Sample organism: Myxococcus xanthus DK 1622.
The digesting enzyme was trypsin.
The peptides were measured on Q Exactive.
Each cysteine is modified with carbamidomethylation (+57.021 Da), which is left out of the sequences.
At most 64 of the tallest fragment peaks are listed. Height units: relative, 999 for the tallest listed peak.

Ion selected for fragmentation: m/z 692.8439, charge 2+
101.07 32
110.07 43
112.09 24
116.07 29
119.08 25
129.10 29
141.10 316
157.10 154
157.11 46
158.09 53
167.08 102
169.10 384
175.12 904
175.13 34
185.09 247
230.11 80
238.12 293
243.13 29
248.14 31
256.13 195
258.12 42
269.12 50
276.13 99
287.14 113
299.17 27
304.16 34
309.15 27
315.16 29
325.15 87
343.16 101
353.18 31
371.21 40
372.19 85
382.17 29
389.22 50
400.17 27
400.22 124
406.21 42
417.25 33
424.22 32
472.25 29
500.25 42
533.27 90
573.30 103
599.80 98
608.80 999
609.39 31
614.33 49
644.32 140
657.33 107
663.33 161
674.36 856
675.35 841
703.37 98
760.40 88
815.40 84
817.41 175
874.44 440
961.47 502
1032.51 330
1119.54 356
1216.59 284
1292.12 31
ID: PAPSASGGGGLSAAER
P(correct): 0.99
Mods: none
Molecular formula: C56H93N19O22
Precursor error: -0.7 ppm
Backbone bonds with an ion: 11 of 15
Source protein: FHA domain protein (MXAN_1361, Q1DCK5)
Position in protein: 200-215
Protein's organism: Myxococcus xanthus
Peak labels:
112.09	Imm-R-NH3
141.10	a2
157.10	int PS-CO
157.11	y1-H2O
158.09	y1-NH3
167.08	int PS-H2O
169.10	b2
175.12	y1
185.09	int PS
230.11	int SAA
238.12	int APS-H2O
248.14	b3-H2O
256.13	int APS
287.14	y2-NH3
304.16	y2
315.16	int GGLS
343.16	int PSAS
353.18	b4
372.19	y8-NH3^2+
406.21	b5-H2O
424.22	b5
533.27	y5
599.80	y14-H2O^2+
608.80	y14^2+
644.32	y15^2+
703.37	y7
760.40	y8
874.44	y10
961.47	y11
1032.51	y12
1119.54	y13
1216.59	y14